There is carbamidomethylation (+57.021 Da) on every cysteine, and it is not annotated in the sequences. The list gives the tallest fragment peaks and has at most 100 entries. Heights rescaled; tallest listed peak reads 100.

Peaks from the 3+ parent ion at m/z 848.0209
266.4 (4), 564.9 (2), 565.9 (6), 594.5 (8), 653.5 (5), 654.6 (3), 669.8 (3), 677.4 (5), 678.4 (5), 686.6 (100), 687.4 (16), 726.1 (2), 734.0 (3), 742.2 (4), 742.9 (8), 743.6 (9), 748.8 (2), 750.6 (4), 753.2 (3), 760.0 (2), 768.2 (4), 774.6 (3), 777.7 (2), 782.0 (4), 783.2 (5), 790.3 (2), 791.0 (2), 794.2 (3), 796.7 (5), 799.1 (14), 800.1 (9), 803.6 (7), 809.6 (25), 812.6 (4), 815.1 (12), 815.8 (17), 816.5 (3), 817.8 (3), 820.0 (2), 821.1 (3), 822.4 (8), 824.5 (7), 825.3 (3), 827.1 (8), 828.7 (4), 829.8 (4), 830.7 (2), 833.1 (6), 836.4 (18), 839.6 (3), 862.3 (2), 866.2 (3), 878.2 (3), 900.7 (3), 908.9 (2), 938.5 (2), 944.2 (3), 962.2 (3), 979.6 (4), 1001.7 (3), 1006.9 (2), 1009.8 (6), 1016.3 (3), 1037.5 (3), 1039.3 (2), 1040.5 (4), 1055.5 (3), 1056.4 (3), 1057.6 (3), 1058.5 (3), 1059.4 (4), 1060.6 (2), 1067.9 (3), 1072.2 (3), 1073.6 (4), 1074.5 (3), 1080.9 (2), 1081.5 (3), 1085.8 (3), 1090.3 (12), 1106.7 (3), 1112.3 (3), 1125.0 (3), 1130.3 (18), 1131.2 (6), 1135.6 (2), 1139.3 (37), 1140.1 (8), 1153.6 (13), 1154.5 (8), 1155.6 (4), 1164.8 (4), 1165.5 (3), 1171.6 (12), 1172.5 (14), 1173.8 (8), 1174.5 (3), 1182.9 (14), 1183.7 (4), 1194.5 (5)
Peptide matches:
- TLSQS[Phospho]SESGTLPSGPPGHTM[Oxidation]EVSC - 0.20
- TLSQSS[Phospho]ESGTLPSGPPGHTM[Oxidation]EVSC - 0.20
- TLS[Phospho]QSSESGTLPSGPPGHTM[Oxidation]EVSC - 0.20
- T[Phospho]LSQSSESGTLPSGPPGHTM[Oxidation]EVSC - 0.10
The site of the modification is ambiguous.
Neutral mass: 2541.041 Da
Assigned peaks (top candidate): y13^2 686.6, b22^2 1139.3, y10 1130.3, precursor-H3PO4^3 815.8, b23^2 1182.9, b11-H2O 1153.6, b22-H3PO4^2 1090.3, b11 1171.6, b11-H2O 13C 1154.5, y10 13C 1131.2, y6 742.2, b11-H3PO4 1073.6, b11-H3PO4 13C 1074.5

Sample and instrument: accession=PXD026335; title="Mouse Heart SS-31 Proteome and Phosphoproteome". Sample organism: Mus musculus. Hearts ground in liquid nitrogen, lysed in 8 M urea, reduced, alkylated and trypsin-digested, then desalted on tC18. Phosphopeptides enriched by Fe-IMAC; nanoLC C18 90 min gradient on an Orbitrap Velos, top-20 CID data-dependent acquisition. Proteins were subjected to digestion with trypsin. Ions fragmented via CID. Fragment masses are of low resolution, good to about 0.5 m/z.